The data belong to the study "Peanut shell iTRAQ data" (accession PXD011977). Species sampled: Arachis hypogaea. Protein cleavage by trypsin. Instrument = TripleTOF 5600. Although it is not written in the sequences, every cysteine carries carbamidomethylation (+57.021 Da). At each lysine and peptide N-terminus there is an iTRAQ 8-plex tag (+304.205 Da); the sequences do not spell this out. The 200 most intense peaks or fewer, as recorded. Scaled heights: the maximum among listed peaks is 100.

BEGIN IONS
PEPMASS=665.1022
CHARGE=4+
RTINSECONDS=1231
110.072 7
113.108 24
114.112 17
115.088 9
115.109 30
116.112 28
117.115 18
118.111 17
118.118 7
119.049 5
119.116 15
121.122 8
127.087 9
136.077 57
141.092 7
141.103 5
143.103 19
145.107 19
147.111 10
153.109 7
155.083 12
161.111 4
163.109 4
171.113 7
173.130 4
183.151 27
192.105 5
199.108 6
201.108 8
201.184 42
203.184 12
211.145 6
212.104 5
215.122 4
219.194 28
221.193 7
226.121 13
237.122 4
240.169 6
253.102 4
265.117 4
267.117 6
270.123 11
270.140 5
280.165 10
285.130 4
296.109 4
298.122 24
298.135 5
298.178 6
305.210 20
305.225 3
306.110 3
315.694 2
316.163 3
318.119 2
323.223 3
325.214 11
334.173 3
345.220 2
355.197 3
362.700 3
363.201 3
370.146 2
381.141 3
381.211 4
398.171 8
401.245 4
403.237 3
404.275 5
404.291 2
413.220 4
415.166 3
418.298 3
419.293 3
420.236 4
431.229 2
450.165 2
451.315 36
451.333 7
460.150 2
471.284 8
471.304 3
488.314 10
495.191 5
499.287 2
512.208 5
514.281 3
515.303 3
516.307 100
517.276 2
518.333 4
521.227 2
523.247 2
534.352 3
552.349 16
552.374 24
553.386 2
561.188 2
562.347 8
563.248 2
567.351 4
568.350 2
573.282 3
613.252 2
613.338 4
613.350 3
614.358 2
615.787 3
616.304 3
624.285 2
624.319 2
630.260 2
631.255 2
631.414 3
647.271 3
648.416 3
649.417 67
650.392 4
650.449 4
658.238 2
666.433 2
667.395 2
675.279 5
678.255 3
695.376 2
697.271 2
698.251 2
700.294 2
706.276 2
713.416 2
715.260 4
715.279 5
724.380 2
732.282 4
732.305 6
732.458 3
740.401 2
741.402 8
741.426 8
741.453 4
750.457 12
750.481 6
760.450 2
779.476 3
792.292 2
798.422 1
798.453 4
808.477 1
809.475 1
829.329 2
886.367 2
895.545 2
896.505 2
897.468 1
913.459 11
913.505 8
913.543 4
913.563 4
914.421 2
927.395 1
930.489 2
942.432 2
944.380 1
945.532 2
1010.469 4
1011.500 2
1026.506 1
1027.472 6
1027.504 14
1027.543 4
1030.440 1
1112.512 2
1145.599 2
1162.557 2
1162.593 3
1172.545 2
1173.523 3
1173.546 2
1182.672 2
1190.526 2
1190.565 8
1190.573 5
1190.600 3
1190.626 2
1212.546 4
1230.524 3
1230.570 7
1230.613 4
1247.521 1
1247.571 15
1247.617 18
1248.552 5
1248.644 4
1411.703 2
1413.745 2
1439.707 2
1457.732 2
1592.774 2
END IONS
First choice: PNPQGDNYGPISTVYTPTK
ID confidence: high, 99%
Alternative assignments: nothing close
Modifications: only the fixed ones | Cleavages seen: 14 of 18 | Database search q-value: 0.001 | Neutral mass: 2656.380 Da | Order taken from the database: P1-N2, P10-I11, S12-V14
Ions assigned:
* 516.307 = b2
* 649.417 = y3
* 136.077 = imm Y
* 451.315 = y1
* 115.109 = reporter
* 116.112 = reporter
* 552.374 = y2
* 113.108 = reporter
* 305.210 = tag ion
* 1247.617 = b9
* 117.115 = reporter
* 118.111 = reporter
* 114.112 = reporter
* 119.116 = reporter
* 1027.504 = b7
* 750.457 = y4
* 325.214 = y3²⁺
* 913.459 = b6
* 488.314 = a2
* 280.165 = internal PIS-H2O
* 121.122 = reporter
* 741.426 = b4
* 118.118 = reporter
* 1230.570 = b9-NH3
* 298.178 = internal PIS
* 512.208 = internal PQGDN
* 1190.573 = b8
* 913.543 = y5
* 1010.469 = b7-NH3
* 798.453 = b5
* 631.414 = y3-H2O
* 355.197 = internal GPIS
* 613.350 = b3
* 534.352 = y2-H2O
* 732.458 = y4-H2O
* 499.287 = b2-NH3
* 1182.672 = y8-H2O
* 1173.546 = b8-NH3
* 431.229 = internal YGPI
* 614.358 = b3 iso1
* 1439.707 = b11-H2O
* 1172.545 = b8-H2O
* 1457.732 = b11
* 896.505 = y5-NH3
* 724.380 = b4-NH3
* 930.489 = y14²⁺